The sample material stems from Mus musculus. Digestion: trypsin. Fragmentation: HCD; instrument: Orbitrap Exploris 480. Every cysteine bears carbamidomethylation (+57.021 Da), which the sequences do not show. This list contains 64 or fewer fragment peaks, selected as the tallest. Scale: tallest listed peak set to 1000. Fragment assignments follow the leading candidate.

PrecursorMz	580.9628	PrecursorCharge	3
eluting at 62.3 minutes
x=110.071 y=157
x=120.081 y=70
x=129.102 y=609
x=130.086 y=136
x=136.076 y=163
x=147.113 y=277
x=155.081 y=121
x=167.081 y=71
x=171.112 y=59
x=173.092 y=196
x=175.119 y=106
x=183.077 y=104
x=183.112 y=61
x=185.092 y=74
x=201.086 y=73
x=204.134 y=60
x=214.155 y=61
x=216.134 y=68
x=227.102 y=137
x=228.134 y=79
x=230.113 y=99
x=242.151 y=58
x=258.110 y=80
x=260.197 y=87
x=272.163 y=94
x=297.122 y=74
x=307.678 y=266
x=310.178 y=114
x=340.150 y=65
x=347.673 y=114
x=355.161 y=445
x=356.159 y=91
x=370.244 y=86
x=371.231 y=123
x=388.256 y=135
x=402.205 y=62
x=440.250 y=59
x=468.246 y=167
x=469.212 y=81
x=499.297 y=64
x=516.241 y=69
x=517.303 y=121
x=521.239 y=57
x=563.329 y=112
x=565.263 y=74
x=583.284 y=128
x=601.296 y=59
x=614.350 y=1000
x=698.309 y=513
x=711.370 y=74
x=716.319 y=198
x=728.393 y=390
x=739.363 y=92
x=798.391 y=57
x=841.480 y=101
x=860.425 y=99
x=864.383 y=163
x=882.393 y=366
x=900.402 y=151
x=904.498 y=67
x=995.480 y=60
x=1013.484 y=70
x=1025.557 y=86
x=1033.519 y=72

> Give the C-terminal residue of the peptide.
It is lysine (K).

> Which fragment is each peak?
129.102 y_1-H2O | 130.086 y_1-NH3 | 147.113 y_1 | 167.081 internal-PS-H2O | 173.092 a_2 | 183.077 b_2-H2O | 185.092 internal-PS | 201.086 b_2 | 214.155 internal-QL-CO | 216.134 internal-SK | 227.102 internal-PE | 228.134 internal-LN | 230.113 internal-EQ-CO | 242.151 internal-QL | 258.110 internal-EQ | 260.197 y_2 | 297.122 b_3-H2O | 307.678 y_5++ | 355.161 internal-PEQ | 370.244 y_3-H2O | 371.231 y_3-NH3 | 388.256 y_3 | 468.246 internal-PEQL | 517.303 y_4 | 583.284 b_6-H2O | 601.296 b_6 | 614.350 y_5 | 698.309 b_7-H2O | 711.370 y_6-NH3 | 716.319 b_7 | 728.393 y_6 | 841.480 y_7 | 882.393 b_9-H2O | 900.402 b_9 | 995.480 b_10-H2O | 1013.484 b_10 | 1025.557 y_9

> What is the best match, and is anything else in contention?
EANSKADPSLNPEQLK, probability 0.99

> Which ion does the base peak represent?
The ion at m/z 614.350 is y_5, corresponding to the last 5 residues (PEQLK), charge 1+.